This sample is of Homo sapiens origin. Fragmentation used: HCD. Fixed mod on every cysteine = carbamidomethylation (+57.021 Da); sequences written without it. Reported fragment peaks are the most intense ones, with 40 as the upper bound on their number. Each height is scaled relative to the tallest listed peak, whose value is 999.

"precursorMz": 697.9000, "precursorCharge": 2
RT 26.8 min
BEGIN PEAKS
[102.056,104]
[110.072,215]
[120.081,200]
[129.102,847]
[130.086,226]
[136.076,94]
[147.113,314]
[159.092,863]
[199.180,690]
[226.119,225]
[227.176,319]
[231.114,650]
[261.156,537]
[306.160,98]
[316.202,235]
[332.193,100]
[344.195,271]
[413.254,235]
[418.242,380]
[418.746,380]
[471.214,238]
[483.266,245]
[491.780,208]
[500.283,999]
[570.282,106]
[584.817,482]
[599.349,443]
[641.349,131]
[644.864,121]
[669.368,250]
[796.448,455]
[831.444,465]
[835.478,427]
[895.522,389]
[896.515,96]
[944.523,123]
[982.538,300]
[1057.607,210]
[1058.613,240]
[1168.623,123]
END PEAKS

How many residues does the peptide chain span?
Peptide length = 12 residues.

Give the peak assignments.
y1 147.113
y2 261.156
y3 332.193
y5 500.283
y6 599.349
y8 835.478
y8++ 418.242
y9 982.538
y9++ 491.780
y10 1168.623
y10++ 584.817
b2 227.176
b3 413.254
b6 796.448
b7 895.522
y1-H2O 129.102
y1-NH3 130.086
y9-NH3++ 483.266
a2 199.180
WFH internal 471.214
WFHV internal 570.282
imm(H) 110.072
imm(F) 120.081
imm(W) 159.092
y8++ isotope 418.746

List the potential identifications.
IIWFHVVPAANK
Estimated confidence: very strong

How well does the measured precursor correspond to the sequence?
The theoretical m/z is 697.9008, which gives an error of -1.1 ppm.

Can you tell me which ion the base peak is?
The peak at m/z 500.283 is the ion y5, which here means the last 5 residues (PAANK), charge 1+.

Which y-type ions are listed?
y1, y2, y3, y5, y6, y8, y9 and y10.

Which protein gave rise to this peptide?
Partitioning defective 3 homolog (PARD3, Q8TEW0), residues 352 to 363.